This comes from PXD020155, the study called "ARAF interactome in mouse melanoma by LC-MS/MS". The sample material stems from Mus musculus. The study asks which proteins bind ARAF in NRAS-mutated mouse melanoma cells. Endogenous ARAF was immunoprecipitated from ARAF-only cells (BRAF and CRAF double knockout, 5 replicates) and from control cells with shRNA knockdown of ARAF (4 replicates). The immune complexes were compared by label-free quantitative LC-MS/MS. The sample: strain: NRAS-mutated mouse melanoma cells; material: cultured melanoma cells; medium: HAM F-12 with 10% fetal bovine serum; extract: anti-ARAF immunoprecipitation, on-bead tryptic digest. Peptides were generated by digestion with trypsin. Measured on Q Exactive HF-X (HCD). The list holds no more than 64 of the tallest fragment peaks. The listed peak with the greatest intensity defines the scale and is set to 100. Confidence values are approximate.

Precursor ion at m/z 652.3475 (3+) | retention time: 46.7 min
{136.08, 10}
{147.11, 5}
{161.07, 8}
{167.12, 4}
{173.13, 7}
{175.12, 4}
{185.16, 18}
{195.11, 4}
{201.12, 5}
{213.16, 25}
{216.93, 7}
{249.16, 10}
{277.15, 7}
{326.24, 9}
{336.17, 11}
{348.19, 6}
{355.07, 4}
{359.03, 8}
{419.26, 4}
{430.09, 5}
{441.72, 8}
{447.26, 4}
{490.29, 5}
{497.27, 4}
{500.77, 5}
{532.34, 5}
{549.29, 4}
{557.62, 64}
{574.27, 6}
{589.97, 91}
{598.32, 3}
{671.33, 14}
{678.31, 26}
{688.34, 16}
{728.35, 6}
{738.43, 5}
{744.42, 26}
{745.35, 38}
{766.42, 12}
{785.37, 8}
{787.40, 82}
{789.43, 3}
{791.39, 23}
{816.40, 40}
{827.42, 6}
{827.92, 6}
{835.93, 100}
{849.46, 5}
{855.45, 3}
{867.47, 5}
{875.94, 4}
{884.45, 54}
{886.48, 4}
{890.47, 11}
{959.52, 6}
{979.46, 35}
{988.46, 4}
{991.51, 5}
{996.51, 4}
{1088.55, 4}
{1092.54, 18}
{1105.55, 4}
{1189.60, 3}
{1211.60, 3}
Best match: RFSVYITESQPDLSGKK, probability 90%
Elemental formula: C87H139N23O28 | Precursor error: +2.4 ppm | Matched intensity: 11% | Backbone bonds with an ion: 7 of 16 | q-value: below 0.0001 | Protein: Translation initiation factor eIF2B subunit alpha (Eif2b1, Q99LC8) | Organism: Mus musculus | Residues the ladder does not order: R1-I6, S9-Q10, P11-D12, S14-K16
Fragment annotation: {"136.08": "Y immonium", "147.11": "y_1", "419.26": "y_4", "532.34": "y_5", "738.43": "a_6", "744.42": "y_7", "766.42": "b_6", "849.46": "b_7-H2O", "855.45": "y_8-NH3", "867.47": "b_7", "959.52": "y_9", "996.51": "b_8", "1088.55": "y_10", "1189.60": "y_11", "1211.60": "b_10"}
Likely also present: LVIYAGPNTNSR (2+), giving y_1 175.12, b_2 213.16, b_3 326.24, y_6 688.34, y_8 816.40, y_9 979.46, y_10 1092.54